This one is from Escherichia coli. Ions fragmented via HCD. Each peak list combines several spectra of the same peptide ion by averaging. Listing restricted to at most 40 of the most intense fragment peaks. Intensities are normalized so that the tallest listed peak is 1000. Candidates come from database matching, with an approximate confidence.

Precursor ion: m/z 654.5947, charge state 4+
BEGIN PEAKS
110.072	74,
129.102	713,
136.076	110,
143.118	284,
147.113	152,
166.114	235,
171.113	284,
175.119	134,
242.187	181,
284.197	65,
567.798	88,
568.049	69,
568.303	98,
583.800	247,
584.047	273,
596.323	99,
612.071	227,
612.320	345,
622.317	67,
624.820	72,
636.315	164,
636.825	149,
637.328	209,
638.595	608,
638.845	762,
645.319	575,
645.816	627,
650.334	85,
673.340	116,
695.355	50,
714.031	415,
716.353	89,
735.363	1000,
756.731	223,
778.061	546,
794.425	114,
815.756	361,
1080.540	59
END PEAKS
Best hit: AVIKGETATRPQDEITVQM[Oxidation]AERR [0.90]
Modified residues: oxidation on M19 | Theoretical neutral mass: 2614.3497 Da | Explained intensity: 58% | Protein: Exoribonuclease 2 (rnb, P30850) | Protein positions: 513-535 | Protein's organism: Escherichia coli | Stretches of unproven order: A1-V2, T7-D13, E14-E21
Peak labels: a2 at 143.118 | y2²⁺ at 166.114 | b2 at 171.113 | y1 at 175.119 | b3 at 284.197 | y20⁴⁺ at 583.800 | y20⁴⁺+i at 584.047 | y21⁴⁺ at 612.071 | y21⁴⁺+i at 612.320 | y10²⁺ at 624.820 | precursor-CH4SO⁴⁺ at 638.595 | precursor-CH4SO⁴⁺+i at 638.845 | precursor-NH3⁴⁺ at 650.334 | y17³⁺ at 673.340 | y18³⁺ at 716.353 | y19³⁺ at 735.363 | y20³⁺ at 778.061 | y21³⁺ at 815.756